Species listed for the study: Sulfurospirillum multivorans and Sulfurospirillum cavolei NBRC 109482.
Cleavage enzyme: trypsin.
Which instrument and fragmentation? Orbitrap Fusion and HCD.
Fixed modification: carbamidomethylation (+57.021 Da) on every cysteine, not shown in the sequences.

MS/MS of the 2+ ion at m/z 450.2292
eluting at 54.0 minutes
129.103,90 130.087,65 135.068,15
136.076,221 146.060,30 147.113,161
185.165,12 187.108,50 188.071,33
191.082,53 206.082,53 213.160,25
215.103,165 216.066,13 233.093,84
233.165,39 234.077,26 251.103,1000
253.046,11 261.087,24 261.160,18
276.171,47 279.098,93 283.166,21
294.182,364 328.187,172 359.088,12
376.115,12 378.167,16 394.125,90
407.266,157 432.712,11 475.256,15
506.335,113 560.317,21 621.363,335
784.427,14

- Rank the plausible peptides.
  DYDVLFK (0.99)

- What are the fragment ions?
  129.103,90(y1-H2O) 130.087,65(y1-NH3) 135.068,15(none)
136.076,221(Y immonium) 146.060,30(none) 147.113,161(y1)
185.165,12(internal-VL-CO) 187.108,50(internal-DV-CO) 188.071,33(none)
191.082,53(none) 206.082,53(none) 213.160,25(internal-VL)
215.103,165(internal-DV) 216.066,13(none) 233.093,84(none)
233.165,39(internal-LF-CO) 234.077,26(none) 251.103,1000(a2)
253.046,11(none) 261.087,24(b2-H2O) 261.160,18(internal-LF)
276.171,47(y2-H2O) 279.098,93(b2) 283.166,21(none)
294.182,364(y2) 328.187,172(internal-DVL) 359.088,12(none)
376.115,12(b3-H2O) 378.167,16(internal-YDV) 394.125,90(b3)
407.266,157(y3) 432.712,11(none) 475.256,15(internal-DVLF)
506.335,113(y4) 560.317,21(none) 621.363,335(y5)
784.427,14(y6)

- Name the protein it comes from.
  26 kDa antigen (SMUL_0301, A0AA86DX45, Sulfurospirillum multivorans), residues 112 to 118.

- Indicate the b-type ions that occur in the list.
  b2 and b3.